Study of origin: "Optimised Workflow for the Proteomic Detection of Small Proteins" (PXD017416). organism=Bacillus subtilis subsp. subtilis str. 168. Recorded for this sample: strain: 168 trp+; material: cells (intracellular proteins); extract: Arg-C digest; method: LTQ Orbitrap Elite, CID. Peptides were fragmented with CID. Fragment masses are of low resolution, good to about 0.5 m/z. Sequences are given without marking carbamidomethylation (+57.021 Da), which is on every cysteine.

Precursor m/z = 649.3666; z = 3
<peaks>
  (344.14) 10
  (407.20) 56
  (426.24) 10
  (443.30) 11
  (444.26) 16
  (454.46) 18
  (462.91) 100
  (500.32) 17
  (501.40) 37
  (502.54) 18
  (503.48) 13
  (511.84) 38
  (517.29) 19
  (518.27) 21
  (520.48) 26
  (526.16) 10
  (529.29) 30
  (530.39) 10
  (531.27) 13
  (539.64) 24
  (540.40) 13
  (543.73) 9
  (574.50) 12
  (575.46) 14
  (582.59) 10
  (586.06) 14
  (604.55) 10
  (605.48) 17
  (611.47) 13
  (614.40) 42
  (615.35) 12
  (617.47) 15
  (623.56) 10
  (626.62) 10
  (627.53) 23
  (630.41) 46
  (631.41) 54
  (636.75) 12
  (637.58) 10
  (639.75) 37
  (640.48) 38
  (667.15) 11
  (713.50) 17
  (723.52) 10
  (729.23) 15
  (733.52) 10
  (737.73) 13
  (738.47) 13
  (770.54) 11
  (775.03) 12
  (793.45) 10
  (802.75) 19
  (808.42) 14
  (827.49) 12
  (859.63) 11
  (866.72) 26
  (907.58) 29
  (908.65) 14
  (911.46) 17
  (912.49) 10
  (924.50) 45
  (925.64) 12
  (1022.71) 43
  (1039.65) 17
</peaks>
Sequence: NPNAKVIAVDPNVIPLGSK 99%
Elemental formula: C87H148N24O26
Calculated mass: 1945.0997 Da
Share of listed intensity explained: 39%
Order taken from the database: N1-I7, P15-K19
Peak labels: y9++ 462.91, y5 501.40, b10++ 511.84, y10++ 520.48, y12++ 605.48, y6 614.40, y6 isotope 615.35, b12++ 617.47, b13++ 667.15, y7 713.50, b14++ 723.52, b8 808.42, y8 827.49, b9 907.58, b9 isotope 908.65, y9 924.50, y9 isotope 925.64, b10 1022.71, y10 1039.65